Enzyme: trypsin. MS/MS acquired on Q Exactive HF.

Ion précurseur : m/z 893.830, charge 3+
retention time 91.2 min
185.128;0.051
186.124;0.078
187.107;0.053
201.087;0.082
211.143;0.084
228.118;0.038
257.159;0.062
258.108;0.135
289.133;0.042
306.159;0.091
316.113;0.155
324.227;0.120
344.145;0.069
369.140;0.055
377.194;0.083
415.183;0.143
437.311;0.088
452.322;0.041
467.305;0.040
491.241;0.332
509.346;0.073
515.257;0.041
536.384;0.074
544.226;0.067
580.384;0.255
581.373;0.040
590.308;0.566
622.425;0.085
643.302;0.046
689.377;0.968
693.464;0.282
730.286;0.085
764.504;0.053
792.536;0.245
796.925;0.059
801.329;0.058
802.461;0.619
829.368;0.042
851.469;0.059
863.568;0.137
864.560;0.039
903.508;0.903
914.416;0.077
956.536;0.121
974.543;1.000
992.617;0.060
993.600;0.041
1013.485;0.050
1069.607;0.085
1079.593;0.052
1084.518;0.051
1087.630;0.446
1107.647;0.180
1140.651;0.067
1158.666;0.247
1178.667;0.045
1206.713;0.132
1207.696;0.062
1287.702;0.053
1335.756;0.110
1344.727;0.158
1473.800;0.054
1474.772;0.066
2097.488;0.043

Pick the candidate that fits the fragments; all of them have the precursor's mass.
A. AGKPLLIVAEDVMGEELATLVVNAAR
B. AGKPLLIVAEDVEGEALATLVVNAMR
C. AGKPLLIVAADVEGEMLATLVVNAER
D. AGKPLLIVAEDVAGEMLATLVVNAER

Answer: B
Match counts for b and y ions: 10 for A, 24 for B, 6 for C and 10 for D.

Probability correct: 0.99
Marked peaks: 974.543 [y9], 689.377 [y6], 903.508 [y8], 802.461 [y7], 590.308 [y5], 1087.630 [y10], 491.241 [y4], 693.464 [b7], 580.384 [b6], 1158.666 [y11], 792.536 [b8], 1107.647 [b11], 1344.727 [y13], 316.113 [internal-AED], 415.183 [internal-VAED], 863.568 [b9], 258.108 [internal-GEA], 1206.713 [b12], 956.536 [y9-18], 324.227 [internal-PLL], 1335.756 [b13], 306.159 [y2], 437.311 [internal-PLLI], 1069.607 [y10-18], 211.143 [internal-PL], 377.194 [y3], 201.087 [internal-AE], 186.124 [internal-GK], 536.384 [internal-PLLIV], 344.145 [internal-EDV], 1140.651 [y11-18], 257.159 [b3], 992.617 [b10], 796.925 [b16^2+], 1473.800 [y14], 1287.702 [y12], 185.128 [internal-AL], 1178.667 [b24-18^2+], 289.133 [y2-17], 452.322 [internal-KPLL], 467.305 [b5]